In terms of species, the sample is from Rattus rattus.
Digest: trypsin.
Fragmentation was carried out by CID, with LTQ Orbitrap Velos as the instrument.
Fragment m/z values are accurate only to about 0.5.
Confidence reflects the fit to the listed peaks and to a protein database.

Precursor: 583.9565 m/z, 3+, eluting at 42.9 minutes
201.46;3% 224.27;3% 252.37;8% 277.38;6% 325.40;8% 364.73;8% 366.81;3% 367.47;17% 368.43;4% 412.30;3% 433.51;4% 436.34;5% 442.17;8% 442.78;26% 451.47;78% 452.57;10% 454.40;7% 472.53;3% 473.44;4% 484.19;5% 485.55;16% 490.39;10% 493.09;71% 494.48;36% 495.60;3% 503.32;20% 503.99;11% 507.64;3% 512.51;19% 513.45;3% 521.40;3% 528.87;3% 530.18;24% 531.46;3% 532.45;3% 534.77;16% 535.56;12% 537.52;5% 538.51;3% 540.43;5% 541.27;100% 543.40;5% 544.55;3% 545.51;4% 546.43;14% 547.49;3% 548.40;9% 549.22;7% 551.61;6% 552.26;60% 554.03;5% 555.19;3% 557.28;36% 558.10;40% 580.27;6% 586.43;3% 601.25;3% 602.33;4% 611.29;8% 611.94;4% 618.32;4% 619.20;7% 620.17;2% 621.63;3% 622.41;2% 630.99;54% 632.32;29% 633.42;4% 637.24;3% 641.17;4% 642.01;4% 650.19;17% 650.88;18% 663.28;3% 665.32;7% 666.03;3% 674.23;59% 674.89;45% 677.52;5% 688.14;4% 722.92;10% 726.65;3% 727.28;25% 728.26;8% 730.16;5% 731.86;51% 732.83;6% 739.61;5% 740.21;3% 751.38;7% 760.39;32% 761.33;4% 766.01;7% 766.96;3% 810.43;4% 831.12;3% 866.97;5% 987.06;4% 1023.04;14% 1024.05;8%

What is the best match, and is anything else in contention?
(ac)-STGDSFETRFEK(itraq8)
Certainty: 99%

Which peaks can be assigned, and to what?
y(11) 3+ (541.27); y(1) (451.47); y(8) 2+ (674.23); y(7) 2+ (630.99); y(9) 2+ (731.86); y(6) 2+ (557.28); y(10) 2+ (760.39); y(3) (727.28); b(9)-H2O 2+ (503.32); b(9) 2+ (512.51); b(11) 2+ (650.19); y(1) isotope (452.57); y(9)-H2O 2+ (722.92); y(6)-H2O 2+ (548.40); y(3) isotope (728.26); y(2) (580.27); b(6) (637.24)

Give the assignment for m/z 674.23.
At m/z 674.23 the ion is y(8) 2+, which denotes the last 8 residues (SFETRFEK), charge 2+.

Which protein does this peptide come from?
Rho-associated protein kinase 1 (Rock1, Q63644, Rattus norvegicus), residues 2 to 13.

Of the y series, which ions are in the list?
y1, y2, y3, y6, y7, y8, y9, y10 and y11.